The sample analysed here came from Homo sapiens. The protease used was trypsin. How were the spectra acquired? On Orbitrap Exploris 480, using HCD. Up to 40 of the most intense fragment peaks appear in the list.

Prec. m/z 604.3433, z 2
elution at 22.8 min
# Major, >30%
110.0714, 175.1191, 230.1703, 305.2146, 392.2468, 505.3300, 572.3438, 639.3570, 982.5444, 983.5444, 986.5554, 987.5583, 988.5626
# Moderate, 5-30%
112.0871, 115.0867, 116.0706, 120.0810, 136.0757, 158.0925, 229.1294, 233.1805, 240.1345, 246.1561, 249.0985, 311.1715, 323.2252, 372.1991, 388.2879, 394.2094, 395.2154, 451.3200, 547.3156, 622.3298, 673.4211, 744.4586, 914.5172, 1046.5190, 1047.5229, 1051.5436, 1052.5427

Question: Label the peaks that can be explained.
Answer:
175.12	y1
246.16	y2
392.25	b1
505.33	b2
673.42	b4
744.46	b5
158.09	y1-NH3
229.13	y2-NH3
639.36	y7-CH4SO
572.34	precursor-CH4SO++
240.13	PAA internal
311.17	PAAA internal
112.09	R-NH3 immonium
305.21	tag ion

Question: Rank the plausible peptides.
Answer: (tmtpro)-SLPAAAM(ox)AR (prob. 99%)